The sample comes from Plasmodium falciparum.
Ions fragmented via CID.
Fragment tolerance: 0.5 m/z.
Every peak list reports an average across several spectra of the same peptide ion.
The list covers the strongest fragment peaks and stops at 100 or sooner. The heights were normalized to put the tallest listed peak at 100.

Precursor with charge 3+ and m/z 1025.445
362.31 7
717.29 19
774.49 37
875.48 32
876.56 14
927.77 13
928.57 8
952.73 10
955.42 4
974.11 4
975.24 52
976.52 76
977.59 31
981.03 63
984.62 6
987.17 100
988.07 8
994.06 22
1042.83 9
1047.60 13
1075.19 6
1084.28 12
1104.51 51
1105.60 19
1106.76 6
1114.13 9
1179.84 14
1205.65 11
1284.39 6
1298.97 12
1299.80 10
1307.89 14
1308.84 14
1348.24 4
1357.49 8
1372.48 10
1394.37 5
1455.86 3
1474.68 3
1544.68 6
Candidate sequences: none found